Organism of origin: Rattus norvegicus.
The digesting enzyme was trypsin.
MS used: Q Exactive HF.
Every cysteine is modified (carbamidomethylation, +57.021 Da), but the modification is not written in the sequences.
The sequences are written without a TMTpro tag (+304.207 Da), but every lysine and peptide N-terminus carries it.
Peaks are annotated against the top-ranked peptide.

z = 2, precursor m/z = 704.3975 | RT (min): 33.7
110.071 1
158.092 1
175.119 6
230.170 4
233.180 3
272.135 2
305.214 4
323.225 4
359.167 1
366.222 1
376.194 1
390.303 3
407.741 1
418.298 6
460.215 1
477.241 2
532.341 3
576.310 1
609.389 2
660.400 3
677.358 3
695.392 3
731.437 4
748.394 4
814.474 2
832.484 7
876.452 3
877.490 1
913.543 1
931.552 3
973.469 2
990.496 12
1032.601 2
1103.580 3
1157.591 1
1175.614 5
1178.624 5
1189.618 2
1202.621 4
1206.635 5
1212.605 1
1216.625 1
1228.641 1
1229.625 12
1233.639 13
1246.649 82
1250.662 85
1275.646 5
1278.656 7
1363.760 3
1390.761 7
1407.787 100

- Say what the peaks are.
  175.12 y1
376.19 y3
477.24 y4
576.31 y5
677.36 y6
748.39 y7
876.45 y8
990.50 y9
418.30 b1
532.34 b2
660.40 b3
731.44 b4
832.48 b5
931.55 b6
1032.60 b7
158.09 y1-NH3
272.14 y2-NH3
359.17 y3-NH3
460.22 y4-NH3
973.47 y9-NH3
814.47 b5-H2O
913.54 b6-H2O
390.30 a1
695.39 p-H2O^2
1407.79 p
305.21 intact tag

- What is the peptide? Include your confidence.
  LNQATVTSNR
ID confidence: 0.99